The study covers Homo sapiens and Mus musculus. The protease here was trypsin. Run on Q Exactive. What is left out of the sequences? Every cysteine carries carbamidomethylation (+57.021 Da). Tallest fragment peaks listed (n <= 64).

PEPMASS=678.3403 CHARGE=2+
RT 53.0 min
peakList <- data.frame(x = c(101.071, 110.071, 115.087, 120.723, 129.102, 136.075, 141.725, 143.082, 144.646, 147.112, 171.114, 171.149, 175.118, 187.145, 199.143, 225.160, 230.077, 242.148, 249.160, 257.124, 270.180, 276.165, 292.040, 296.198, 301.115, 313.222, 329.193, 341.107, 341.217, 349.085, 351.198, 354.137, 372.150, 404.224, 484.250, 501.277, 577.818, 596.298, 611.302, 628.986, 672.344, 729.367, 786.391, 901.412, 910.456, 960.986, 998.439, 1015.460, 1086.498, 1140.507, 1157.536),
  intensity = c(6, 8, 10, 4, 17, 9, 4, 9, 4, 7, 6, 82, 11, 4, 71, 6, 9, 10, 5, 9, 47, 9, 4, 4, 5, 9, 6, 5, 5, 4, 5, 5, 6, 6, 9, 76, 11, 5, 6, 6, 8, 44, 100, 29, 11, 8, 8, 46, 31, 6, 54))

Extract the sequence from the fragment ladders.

For the precursor at m/z 678.3403 in charge state 2+, the neutral mass is 1354.666 Da.

y series, C-terminal residue first, counted from water plus a proton (19.018):
y1 175.118: +156.100 = R
y2 276.165: +101.047 = T
y3 404.224: +128.059 = Q
y4 501.277: +97.053 = P
y6 729.367: +228.090 = maybe M + P, or N + N; order not shown
y7 786.391: +57.024 = G
y8 901.412: +115.021 = D
y9 1015.460: +114.048 = N
y10 1086.498: +71.038 = A
y11 1157.536: +71.038 = A
From the last y ion to the whole peptide (MH+): 198.14 = tentatively V + V

b ladder, read from the N-terminal end, beginning with a proton (1.007):
b2 199.143: +198.136 = tentatively V + V
b3 270.180: +71.037 = A
b4 341.217: +71.037 = A

These steps get as far as [gap 198.136]AANDG[gap 228.090]PQTR, leaving the gaps open.

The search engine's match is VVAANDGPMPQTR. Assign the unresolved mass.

The gap of 198.136 is VV, calculated 198.137.
The gap of 228.090 is PM, calculated 228.093.
Whole peptide: calculated 1354.666 Da, measured 1354.666.

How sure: confident
Peak labels:
101.071,immonium Q
115.087,int. AA-CO
143.082,int. AA
171.114,int. VA
171.149,a2
175.118,y1
199.143,b2
230.077,int. ND
242.148,int. VAA
257.124,int. AAN
270.180,b3
276.165,y2
301.115,int. AND
313.222,a4
341.217,b4
372.150,int. AAND
404.224,y3
484.250,y4-NH3
501.277,y4
729.367,y6
786.391,y7
901.412,y8
998.439,y9-NH3
1015.460,y9
1086.498,y10
1140.507,y11-NH3
1157.536,y11